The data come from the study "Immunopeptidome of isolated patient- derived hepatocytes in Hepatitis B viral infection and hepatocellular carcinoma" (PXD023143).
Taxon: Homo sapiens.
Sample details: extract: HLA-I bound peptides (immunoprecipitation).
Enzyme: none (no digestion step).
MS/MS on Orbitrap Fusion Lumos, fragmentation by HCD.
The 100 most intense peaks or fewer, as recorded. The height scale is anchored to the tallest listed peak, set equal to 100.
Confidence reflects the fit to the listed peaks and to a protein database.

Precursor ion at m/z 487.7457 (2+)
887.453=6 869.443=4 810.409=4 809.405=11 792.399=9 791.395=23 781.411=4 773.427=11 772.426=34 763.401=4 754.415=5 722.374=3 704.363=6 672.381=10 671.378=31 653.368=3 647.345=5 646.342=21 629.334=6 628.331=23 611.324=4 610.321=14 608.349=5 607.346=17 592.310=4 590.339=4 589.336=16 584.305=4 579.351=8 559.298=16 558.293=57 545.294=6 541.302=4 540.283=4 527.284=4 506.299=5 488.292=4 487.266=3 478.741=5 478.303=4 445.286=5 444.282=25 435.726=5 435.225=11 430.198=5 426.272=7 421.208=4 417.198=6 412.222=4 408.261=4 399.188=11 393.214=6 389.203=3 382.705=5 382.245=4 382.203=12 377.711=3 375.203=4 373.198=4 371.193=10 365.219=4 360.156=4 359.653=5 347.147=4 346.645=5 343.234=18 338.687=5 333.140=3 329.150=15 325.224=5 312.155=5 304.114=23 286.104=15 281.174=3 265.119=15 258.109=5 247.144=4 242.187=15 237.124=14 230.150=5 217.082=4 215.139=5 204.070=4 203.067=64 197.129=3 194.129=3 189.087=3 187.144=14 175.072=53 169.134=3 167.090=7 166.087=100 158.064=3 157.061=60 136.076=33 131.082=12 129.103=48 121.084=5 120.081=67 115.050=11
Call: SDTLKTYF, 99%
PTMs: none
Chemical formula: C45H67N9O15
Share of listed intensity explained: 72%
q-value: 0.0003
Taxon: Homo sapiens
Residues the ladder does not order: none
Fragment matches: 166.087: y1; 329.150: y2; 430.198: y3; 558.293: y4; 671.378: y5; 772.426: y6; 887.453: y7; 203.067: b2; 304.114: b3; 417.198: b4; 545.294: b5; 646.342: b6; 809.405: b7; 540.283: y4-H2O; 653.368: y5-H2O; 754.415: y6-H2O; 377.711: y6-H2O++; 869.443: y7-H2O; 435.225: y7-H2O++; 286.104: b3-H2O; 399.188: b4-H2O; 527.284: b5-H2O; 628.331: b6-H2O; 791.395: b7-H2O; 175.072: a2; 389.203: a4; 781.411: a7; 478.741: precursor-H2O++; 187.144: TL-CO internal; 189.087: DT-CO internal; 197.129: TL-H2O internal; 215.139: TL internal; 217.082: DT internal; 230.150: KT internal; 237.124: TY-CO internal; 242.187: LK internal; 265.119: TY internal; 325.224: TLK-H2O internal; 343.234: TLK internal; 375.203: KTY-H2O internal; 393.214: KTY internal; 444.282: TLKT internal; 506.299: LKTY internal; 120.081: imm. F; 136.076: imm. Y; 121.084: imm. F isotope; 167.090: y1 isotope; 204.070: b2 isotope; 435.726: y7-H2O++ isotope; 445.286: TLKT internal isotope; 559.298: y4 isotope; 629.334: b6-H2O isotope; 647.345: b6 isotope; 672.381: y5 isotope; 773.427: y6 isotope; 792.399: b7-H2O isotope; 810.409: b7 isotope